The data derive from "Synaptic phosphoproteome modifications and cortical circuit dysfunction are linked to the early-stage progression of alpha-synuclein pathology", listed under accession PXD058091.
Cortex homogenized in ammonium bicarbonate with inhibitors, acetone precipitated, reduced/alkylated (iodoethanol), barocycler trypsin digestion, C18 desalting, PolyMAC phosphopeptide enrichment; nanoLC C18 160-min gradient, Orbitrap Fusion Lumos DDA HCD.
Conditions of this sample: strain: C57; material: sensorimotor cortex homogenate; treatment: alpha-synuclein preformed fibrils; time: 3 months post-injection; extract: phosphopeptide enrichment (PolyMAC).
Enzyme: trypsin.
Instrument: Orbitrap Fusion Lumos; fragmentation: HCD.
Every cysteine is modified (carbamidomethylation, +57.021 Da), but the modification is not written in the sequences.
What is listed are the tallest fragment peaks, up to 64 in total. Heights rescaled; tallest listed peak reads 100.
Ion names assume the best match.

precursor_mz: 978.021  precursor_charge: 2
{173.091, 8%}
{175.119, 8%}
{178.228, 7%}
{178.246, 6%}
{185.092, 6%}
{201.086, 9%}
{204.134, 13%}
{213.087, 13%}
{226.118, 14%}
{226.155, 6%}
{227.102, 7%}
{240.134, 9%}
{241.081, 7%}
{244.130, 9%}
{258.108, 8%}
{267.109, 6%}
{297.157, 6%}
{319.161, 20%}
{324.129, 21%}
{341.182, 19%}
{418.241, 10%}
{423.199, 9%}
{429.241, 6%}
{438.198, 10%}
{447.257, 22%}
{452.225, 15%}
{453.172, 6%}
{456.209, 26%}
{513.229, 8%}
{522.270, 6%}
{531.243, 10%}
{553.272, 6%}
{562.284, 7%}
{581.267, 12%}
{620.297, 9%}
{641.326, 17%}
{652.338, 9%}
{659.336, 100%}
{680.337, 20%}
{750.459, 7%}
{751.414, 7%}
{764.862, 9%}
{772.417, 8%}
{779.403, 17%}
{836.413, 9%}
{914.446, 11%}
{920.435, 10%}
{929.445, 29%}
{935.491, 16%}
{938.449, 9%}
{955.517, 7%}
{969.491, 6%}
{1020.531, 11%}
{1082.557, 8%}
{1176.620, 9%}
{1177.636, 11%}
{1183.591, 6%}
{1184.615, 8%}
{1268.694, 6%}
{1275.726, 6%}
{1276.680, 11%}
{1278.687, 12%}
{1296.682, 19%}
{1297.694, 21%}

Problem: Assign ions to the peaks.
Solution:
mz,ion
204.134,y_2 +GK
319.161,y_3 +D
447.257,y_4 +K
562.284,y_5 +D
659.336,y_6 +P
772.417,y_7 +I
1020.531,y_9 +FT
1176.620,y_11 +GV
452.225,b_4
581.267,b_5 +E
680.337,b_6 +V
779.403,b_7 +V
836.413,b_8 +G
935.491,b_9 +V
1082.557,b_10 +F
1183.591,b_11 +T
1296.682,b_12 +I
429.241,y_4-18
641.326,y_6-18
240.134,b_2-18
297.157,b_3-18
1278.687,b_12-18
553.272,a_5
652.338,a_6
1268.694,a_12
969.491,precursor-17(2+)
185.092,int. PD-28
213.087,int. PD
244.130,int. DK
267.109,int. HE
324.129,int. EGH
341.182,int. PDK
423.199,int. GHEV
453.172,int. EGHE
456.209,int. PDKD
513.229,int. PDKDG
1297.694,b_12 13C

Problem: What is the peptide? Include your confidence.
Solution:
1) KEGHEVVGVFTIPDKDGK	0.99

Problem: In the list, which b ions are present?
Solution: b4, b5, b6, b7, b8, b9, b10, b11 and b12.

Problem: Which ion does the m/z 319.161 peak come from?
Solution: Ion: y_3. m/z: 319.161. Corresponds to the last 3 residues (DGK), charge 1+.